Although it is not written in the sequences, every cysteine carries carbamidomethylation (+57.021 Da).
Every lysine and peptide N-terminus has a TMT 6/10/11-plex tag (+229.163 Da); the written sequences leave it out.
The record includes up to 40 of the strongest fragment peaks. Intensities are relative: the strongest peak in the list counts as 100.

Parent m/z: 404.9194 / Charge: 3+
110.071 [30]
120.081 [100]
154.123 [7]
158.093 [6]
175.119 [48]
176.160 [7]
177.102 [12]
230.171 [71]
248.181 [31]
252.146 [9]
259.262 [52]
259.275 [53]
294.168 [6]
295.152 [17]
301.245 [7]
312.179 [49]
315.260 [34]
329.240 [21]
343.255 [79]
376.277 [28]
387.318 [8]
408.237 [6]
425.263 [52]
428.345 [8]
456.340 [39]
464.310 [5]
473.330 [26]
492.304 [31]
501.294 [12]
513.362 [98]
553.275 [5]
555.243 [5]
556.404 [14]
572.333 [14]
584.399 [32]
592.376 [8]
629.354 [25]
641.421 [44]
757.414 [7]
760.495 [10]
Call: LLGAGFLHR
Match confidence: 0.99
Competing matches: n/a
Molecular formula: C54[13C]4H94N15[15N]O12; Error: +1.8 ppm; Share of listed intensity explained: 70%; Source protein: Uncharacterized HTH-type transcriptional regulator YhjH (yhjH, Q796S4); Residues: 89-97; Taxon: Bacillus subtilis; Observed mass: 1211.736 Da; Order not shown by the fragments: none
Labelled peaks:
110.071 [30] H immonium
120.081 [100] F immonium
154.123 [7] n/a
158.093 [6] y1-NH3
175.119 [48] y1
176.160 [7] n/a
177.102 [12] n/a
230.171 [71] tag ion
248.181 [31] n/a
252.146 [9] n/a
259.262 [52] n/a
259.275 [53] n/a
294.168 [6] y2-H2O
295.152 [17] y2-NH3
301.245 [7] n/a
312.179 [49] y2
315.260 [34] a1
329.240 [21] n/a
343.255 [79] b1
376.277 [28] n/a
387.318 [8] n/a
408.237 [6] y3-NH3
425.263 [52] y3
428.345 [8] a2
456.340 [39] b2
464.310 [5] n/a
473.330 [26] n/a
492.304 [31] n/a
501.294 [12] n/a
513.362 [98] b3
553.275 [5] n/a
555.243 [5] n/a
556.404 [14] a4
572.333 [14] y4
584.399 [32] b4
592.376 [8] n/a
629.354 [25] y5
641.421 [44] b5
757.414 [7] y7
760.495 [10] n/a

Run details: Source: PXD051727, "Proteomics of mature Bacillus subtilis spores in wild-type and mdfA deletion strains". The origin of the sample is Bacillus subtilis PY79. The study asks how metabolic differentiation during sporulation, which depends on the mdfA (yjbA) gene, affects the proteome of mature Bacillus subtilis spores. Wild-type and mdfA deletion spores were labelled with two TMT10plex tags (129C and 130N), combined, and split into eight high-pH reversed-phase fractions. Sample conditions: strain: PY79; material: mature spores; extract: high pH reversed-phase peptide fraction; fraction: 8. The peptides result from digestion with trypsin. Instrument of acquisition: Orbitrap Fusion.